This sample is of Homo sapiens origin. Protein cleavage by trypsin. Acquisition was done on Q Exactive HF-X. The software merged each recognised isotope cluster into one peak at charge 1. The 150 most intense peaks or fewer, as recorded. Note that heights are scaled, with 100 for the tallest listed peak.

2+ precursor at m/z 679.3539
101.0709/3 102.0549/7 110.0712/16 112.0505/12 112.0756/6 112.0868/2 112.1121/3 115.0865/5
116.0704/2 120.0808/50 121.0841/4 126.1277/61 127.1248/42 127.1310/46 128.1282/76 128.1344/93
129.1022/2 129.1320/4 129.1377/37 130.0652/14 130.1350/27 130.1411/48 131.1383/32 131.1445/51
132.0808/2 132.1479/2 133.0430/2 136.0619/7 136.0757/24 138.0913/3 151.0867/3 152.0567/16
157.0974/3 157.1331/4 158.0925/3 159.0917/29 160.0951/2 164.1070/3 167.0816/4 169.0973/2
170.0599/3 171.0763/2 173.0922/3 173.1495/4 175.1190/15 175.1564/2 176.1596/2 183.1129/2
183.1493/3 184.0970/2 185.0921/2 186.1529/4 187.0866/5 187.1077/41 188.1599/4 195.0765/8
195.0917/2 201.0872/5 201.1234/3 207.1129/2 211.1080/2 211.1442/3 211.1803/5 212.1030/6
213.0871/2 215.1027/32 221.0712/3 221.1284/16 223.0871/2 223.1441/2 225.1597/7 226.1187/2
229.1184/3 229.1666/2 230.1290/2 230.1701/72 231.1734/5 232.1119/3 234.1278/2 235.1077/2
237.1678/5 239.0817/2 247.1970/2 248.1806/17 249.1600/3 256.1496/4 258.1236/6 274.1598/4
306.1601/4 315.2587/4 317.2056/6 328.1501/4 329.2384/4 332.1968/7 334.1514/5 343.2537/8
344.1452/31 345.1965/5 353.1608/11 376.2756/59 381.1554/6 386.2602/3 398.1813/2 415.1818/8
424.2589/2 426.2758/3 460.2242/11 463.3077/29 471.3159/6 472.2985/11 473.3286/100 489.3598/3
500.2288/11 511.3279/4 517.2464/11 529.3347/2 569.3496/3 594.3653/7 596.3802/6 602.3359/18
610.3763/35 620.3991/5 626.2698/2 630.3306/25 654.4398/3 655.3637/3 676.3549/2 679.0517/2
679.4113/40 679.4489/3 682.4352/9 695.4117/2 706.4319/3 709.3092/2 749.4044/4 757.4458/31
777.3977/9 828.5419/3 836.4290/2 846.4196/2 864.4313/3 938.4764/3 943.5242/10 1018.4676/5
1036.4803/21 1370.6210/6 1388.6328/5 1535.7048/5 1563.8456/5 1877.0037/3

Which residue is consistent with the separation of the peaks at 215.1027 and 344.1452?
Gap: 129.0425 | Match: glutamate (E) | Residue mass: 129.0426

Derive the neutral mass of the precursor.
Neutral mass = 2 × (m/z − 1.00728) = 1356.693 Da.

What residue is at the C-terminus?
Lysine [K].

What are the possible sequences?
1. DVEAWFFSK[+229.1629] (almost certain)

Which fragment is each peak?
reporter ion 128.1344
reporter ion 128.1282
intact tag 230.1701
reporter ion 126.1277
y1+ 376.2756
reporter ion 131.1445
imm(F) 120.0808
reporter ion 130.1411
reporter ion 127.1310
reporter ion 127.1248
a2+ 187.1077
reporter ion 129.1377
y3+ 610.3763
b2+ 215.1027
reporter ion 131.1383
y4+ 757.4458
b3+ 344.1452
y2+ 463.3077
imm(W) 159.0917
reporter ion 130.1350
y5+ 943.5242
b4+ 415.1818
imm(E) 102.0549
intact tag M+1 231.1734
reporter ion 129.1320
imm(F) M+1 121.0841
reporter ion M+1 132.1479
imm(W) M+1 160.0951

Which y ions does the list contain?
y1, y2, y3, y4 and y5.